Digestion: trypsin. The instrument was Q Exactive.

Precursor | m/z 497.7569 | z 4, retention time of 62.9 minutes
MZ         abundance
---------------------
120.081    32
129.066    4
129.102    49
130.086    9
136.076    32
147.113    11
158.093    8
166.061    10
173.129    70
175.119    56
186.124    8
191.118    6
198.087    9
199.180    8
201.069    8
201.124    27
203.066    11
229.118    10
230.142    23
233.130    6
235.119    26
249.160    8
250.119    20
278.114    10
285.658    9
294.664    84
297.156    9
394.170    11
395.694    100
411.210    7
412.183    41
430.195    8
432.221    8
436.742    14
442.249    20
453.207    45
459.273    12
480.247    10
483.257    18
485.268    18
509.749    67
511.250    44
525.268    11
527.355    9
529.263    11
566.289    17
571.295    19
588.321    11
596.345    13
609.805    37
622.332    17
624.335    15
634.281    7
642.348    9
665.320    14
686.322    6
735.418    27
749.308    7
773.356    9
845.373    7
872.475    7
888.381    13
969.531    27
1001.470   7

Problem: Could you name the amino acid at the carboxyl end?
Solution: The residue is arginine (R).

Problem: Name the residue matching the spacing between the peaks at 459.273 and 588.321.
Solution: Delta = 129.048; match: glutamate (E) (residue mass 129.043).

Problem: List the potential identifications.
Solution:
  EGKDVLQSLLDSDEGARR | 99%

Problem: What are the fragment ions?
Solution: 395.694 y7^2+; 294.664 y5^2+; 173.129 int SL-CO; 509.749 y9^2+; 175.119 y1; 453.207 y8^2+; 511.250 b5-H2O; 412.183 b4-H2O; 609.805 y11^2+; 201.124 int SL; 235.119 y6^3+; 230.142 y4^2+; 442.249 y4-NH3; 571.295 y5-NH3; 566.289 y10^2+; 624.335 b6-H2O; 665.320 y12-NH3^2+; 888.381 y8-NH3; 459.273 y4; 529.263 b5; 588.321 y5; 203.066 int DS; 229.118 int LD; 773.356 y7-NH3; 297.156 b3-H2O; 642.348 b6; 285.658 y5-H2O^2+; 186.124 int GK; 430.195 b4; 158.093 y1-NH3; 1001.470 y9-NH3; 686.322 y6-NH3; 129.066 int GA

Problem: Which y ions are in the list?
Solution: y1, y4, y5, y6, y7, y8, y9, y10 and y11.

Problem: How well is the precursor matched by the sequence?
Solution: m/z (calc) = 497.7565; error = +0.7 ppm.